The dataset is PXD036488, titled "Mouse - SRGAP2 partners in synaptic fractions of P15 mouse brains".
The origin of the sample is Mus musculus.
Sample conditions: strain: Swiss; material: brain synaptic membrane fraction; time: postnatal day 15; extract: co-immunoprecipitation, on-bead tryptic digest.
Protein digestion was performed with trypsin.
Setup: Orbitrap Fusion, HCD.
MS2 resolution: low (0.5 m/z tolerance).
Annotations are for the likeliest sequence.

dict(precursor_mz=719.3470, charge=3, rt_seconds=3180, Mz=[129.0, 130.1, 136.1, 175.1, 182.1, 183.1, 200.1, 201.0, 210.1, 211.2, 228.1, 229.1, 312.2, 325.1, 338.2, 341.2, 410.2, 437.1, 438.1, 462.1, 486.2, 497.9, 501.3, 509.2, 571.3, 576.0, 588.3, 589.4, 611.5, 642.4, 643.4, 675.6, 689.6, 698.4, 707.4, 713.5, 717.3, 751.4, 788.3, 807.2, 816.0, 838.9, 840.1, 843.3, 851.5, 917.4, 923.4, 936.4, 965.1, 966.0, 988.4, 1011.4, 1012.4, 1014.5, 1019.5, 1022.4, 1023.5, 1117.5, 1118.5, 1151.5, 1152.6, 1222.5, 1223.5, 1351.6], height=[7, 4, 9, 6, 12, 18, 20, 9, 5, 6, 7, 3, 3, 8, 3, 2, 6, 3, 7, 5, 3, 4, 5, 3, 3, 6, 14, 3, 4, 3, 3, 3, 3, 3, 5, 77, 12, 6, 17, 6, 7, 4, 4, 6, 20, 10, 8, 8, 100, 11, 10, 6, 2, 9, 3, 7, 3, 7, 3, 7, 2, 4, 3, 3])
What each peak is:
- 136.1: imm. Y
- 175.1: y1
- 200.1: a2
- 210.1: b2-H2O
- 211.2: b2-NH3
- 228.1: b2
- 325.1: b4-NH3
- 338.2: y2
- 501.3: y3
- 509.2: b6-NH3
- 571.3: y4-NH3
- 588.3: y4
- 589.4: y4 M+1
- 713.5: parent-H2O^3
- 717.3: y5
- 751.4: y12^2
- 788.3: y6
- 816.0: y13^2
- 851.5: y14^2
- 917.4: y7
- 923.4: b9-NH3
- 936.4: y16^2
- 965.1: y17^2
- 988.4: y8
- 1014.5: y18^2
- 1117.5: y9
- 1118.5: y9 M+1
- 1351.6: b13-NH3
Interpretation: QVGGLAEREVEAEAESYYR
Probability correct: 99%
Mods: none
Formula: C92H142N26O34
From protein: Phospholipid phosphatase-related protein type 3 (Plppr3, Q7TPB0)
Protein positions: 689-707
Organism: Mus musculus
Residues the ladder does not order: G4-L5, R8-V10